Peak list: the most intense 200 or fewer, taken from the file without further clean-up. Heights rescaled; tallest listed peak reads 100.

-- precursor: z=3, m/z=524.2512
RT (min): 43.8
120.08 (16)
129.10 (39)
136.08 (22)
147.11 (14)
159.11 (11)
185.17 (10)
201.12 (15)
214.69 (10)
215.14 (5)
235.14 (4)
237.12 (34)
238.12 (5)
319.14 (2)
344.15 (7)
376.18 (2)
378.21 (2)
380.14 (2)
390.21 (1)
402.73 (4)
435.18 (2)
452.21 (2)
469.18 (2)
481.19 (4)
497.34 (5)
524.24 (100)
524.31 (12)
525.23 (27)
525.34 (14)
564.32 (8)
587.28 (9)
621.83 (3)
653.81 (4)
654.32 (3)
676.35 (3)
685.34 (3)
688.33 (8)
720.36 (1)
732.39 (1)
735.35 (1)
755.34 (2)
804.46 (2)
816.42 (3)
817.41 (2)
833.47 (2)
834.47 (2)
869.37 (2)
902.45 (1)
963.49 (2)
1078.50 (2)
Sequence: TYDLDFKTPNNDK
Reliability: 99%
Theoretical neutral mass: 1569.7311 Da | Precursor mass error: +0.4 ppm | Bonds covered: 10 of 12 | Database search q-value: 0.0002 | Precursor neutral mass: 1569.732 Da
Peak identities:
- Imm-F, 120.08
- y1-H2O, 129.10
- Imm-Y, 136.08
- y1, 147.11
- a2, 237.12
- a2 13C, 238.12
- internal-DLD, 344.15
- y3, 376.18
- b3, 380.14
- y5, 587.28
- y11 2+, 653.81
- y6, 688.33
- y12 2+, 735.35
- b6, 755.34
- y7, 816.42
- y8, 963.49
- y9, 1078.50

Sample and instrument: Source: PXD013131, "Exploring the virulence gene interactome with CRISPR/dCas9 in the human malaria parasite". Species: Plasmodium falciparum 3D7. The sample: strain: 3D7. The sample was digested using trypsin. Instrument used: Q Exactive HF-X. Fragmentation used: HCD.